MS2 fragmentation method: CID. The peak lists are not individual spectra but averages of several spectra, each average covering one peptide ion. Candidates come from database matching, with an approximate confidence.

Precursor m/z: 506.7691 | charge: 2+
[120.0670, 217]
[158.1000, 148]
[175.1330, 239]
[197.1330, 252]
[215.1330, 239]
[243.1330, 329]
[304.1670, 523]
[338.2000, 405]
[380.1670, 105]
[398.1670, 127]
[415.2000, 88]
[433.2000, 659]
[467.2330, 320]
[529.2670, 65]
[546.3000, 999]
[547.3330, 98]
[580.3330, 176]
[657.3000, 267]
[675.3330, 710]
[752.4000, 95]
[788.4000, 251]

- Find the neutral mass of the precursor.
  1011.524 Da, from (m/z − 1.00728) × 2.

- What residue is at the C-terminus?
  It is arginine (R).

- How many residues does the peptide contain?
  Its length is 8 residues.

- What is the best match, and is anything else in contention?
  Q(pyro)ILELEER
Match confidence: 99%
Alternatives: none close

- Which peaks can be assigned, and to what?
  197.1330 a2; 243.1330 internal LE; 304.1670 y2; 338.2000 b3; 415.2000 y3-H2O; 433.2000 y3; 467.2330 b4; 529.2670 y4-NH3; 546.3000 y4; 580.3330 b5; 657.3000 y5-H2O; 675.3330 y5; 788.4000 y6